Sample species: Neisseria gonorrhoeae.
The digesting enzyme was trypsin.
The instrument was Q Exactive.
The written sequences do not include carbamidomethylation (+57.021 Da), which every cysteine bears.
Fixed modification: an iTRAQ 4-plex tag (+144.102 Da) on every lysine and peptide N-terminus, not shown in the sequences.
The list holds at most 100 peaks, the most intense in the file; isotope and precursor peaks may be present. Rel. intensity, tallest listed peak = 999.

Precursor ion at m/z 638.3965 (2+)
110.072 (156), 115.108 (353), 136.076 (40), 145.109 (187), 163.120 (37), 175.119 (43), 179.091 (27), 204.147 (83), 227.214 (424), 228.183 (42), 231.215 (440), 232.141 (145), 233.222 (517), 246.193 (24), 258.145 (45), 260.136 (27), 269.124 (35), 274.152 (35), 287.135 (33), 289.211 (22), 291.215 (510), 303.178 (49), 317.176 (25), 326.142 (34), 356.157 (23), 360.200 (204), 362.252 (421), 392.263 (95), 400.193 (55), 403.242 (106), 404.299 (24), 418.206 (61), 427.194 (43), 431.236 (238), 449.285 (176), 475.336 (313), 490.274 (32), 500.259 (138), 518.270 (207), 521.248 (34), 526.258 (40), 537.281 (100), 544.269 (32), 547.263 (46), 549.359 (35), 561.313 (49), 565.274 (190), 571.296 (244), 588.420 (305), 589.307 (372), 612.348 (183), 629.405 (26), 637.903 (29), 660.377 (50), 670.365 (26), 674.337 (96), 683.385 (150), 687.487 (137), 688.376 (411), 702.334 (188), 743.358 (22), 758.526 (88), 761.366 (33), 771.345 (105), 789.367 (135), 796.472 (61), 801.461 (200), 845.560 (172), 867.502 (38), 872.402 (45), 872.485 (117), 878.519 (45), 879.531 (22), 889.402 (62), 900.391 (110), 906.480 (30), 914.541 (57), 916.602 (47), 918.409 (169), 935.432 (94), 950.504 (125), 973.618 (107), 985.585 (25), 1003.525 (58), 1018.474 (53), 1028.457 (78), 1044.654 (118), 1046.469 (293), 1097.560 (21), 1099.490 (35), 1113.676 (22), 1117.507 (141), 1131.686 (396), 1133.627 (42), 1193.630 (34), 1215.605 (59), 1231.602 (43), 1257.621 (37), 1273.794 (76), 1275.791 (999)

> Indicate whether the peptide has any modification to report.
No, nothing to report.

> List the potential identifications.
{"SAGASAVLLAK": "99%"}

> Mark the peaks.
115.108: reporter, 145.109: cleaved tag, 204.147: a1+, 232.141: b1+, 258.145: internal SAV, 287.135: internal AGAS, 291.215: y1+, 303.178: b2+, 360.200: b3+, 362.252: y2+, 403.242: a4+, 431.236: b4+, 475.336: y3+, 490.274: a5+, 500.259: b5-H2O+, 518.270: b5+, 561.313: a6+, 571.296: b6-H2O+, 588.420: y4+, 589.307: b6+, 660.377: a7+, 670.365: b7-H2O+, 687.487: y5+, 688.376: b7+, 758.526: y6+, 801.461: b8+, 845.560: y7+, 914.541: b9+, 916.602: y8+, 973.618: y9+, 985.585: b10+, 1044.654: y10+, 1275.791: precursor+